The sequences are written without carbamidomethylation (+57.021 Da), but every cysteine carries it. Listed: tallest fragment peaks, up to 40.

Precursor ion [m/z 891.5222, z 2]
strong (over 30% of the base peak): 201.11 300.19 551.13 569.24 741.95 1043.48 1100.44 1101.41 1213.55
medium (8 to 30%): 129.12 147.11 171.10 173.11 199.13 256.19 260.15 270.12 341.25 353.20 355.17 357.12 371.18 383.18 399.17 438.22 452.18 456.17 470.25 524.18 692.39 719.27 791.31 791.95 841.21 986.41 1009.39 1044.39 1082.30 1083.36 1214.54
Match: TVVVGLIGPNITKDDLK, probability 99%
Molecular formula: C80H140N20O25 | Calculated mass: 1781.0299 Da | Precursor mass error: -0.0 ppm | Backbone bonds with an ion: 11 of 16 | Source protein: DNA-binding protein modulo (mod, P13469) | Order taken from the database: P9-I11, T12-D15
Ion assignments:
mz,ion
1100.44,y10
201.11,b2
300.19,b3
1101.41,y10+i
1043.48,y9
1213.55,y11
551.13,y10^2 or b6-H2O
741.95,y14^2
569.24,b6
173.11,a2
692.39,y13^2
260.15,y2
456.17,b5
438.22,b5-H2O
1044.39,y9+i
371.18,a4
1214.54,y11+i
147.11,y1
719.27,y6
399.17,b4
841.21,y16^2
791.31,y15^2
357.12,y3-H2O

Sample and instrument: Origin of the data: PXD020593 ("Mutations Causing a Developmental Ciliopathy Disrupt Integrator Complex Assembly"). Species listed for the study: Drosophila melanogaster and Homo sapiens. Cleavage enzyme: trypsin. The mass spectrometer used for acquisition was Orbitrap Fusion. The fragment scans are low resolution (about ±0.5 m/z).